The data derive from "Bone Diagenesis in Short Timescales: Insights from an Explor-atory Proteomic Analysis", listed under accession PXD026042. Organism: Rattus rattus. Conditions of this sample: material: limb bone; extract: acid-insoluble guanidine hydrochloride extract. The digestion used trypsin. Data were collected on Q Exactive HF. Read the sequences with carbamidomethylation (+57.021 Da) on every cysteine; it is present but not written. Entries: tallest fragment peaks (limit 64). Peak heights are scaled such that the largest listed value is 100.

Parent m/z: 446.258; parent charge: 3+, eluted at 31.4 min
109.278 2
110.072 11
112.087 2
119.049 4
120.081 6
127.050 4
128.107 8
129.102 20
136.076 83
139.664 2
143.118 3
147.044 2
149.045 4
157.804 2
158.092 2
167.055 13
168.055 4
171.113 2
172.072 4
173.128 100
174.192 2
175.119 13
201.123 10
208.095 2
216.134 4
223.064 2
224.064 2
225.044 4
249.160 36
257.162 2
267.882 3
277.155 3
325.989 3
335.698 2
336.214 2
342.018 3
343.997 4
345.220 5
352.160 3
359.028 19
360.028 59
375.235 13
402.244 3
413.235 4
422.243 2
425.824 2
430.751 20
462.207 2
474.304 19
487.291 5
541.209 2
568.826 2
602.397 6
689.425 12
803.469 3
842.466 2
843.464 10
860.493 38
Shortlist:
* SLYIGNSKVTVR | 99%
PTMs: none
Chemical formula: C59H101N17O18
Monoisotopic mass: 1335.7510 Da
Observed mass: 1335.752 Da
Termini: one end was not made by the enzyme
Explained peaks: {"175.119": "y1", "375.235": "y3", "474.304": "y4", "602.397": "y5", "689.425": "y6", "345.220": "y6^2", "803.469": "y7", "402.244": "y7^2", "860.493": "y8", "430.751": "y8^2", "487.291": "y9^2", "568.826": "y10^2", "201.123": "b2", "158.092": "y1-NH3", "257.162": "y2-NH3", "336.214": "y6-H2O^2", "843.464": "y8-NH3", "422.243": "y8-NH3^2", "173.128": "a2", "143.118": "internal IG-CO", "171.113": "internal IG", "172.072": "internal GN", "216.134": "internal SK", "249.160": "internal LY-CO", "277.155": "internal LY", "112.087": "imm R-NH3", "136.076": "imm Y"}